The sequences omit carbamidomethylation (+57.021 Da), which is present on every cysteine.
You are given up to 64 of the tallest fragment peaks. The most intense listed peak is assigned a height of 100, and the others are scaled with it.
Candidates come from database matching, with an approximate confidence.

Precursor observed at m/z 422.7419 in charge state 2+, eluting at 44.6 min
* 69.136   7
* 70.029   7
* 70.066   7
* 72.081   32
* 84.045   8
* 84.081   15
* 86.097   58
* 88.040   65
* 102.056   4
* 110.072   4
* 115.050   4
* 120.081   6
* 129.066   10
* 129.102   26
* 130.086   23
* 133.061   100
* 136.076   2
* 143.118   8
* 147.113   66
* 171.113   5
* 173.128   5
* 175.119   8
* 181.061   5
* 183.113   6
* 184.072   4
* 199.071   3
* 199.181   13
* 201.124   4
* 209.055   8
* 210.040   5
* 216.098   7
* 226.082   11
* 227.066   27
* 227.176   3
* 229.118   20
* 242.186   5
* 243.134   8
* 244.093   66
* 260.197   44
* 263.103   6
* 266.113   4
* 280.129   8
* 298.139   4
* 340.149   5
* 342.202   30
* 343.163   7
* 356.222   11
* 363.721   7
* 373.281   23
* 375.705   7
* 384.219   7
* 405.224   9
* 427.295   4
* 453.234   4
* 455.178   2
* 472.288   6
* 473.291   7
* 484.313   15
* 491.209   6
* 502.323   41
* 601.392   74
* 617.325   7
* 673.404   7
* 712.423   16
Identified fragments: {"y1 +K": 147.113, "y2 +L": 260.197, "y3 +L": 373.281, "y4 +E": 502.323, "y5 +V": 601.392, "b2 +DQ": 244.093, "b3 +V": 343.163, "y1-H2O": 129.102, "y1-NH3": 130.086, "y2-H2O": 242.186, "y4-H2O": 484.313, "y6-NH3": 712.423, "y6-H2O 2+": 356.222, "b2-H2O": 226.082, "b2-NH3": 227.066, "b4-NH3": 455.178, "a1": 88.040, "a2": 216.098, "LL-CO internal": 199.181, "VE-CO internal": 201.124, "LL internal": 227.176, "VE internal": 229.118, "EL internal": 243.134, "VEL internal": 342.202, "immonium V": 72.081, "immonium E-H2O": 84.045, "immonium K-NH3": 84.081, "immonium L/I": 86.097, "immonium E": 102.056}
Top candidate: DQVELLK [0.99]
Mods: none
Precursor error: -1.1 ppm
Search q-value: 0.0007
Observed mass: 843.469 Da

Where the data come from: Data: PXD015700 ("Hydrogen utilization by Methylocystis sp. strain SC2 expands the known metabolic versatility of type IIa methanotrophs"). The analysed material came from Methylocystis hydrogenophila. Experimental condition: strain: SC2; material: cells. Protein digestion was performed with trypsin. The instrument was Q Exactive.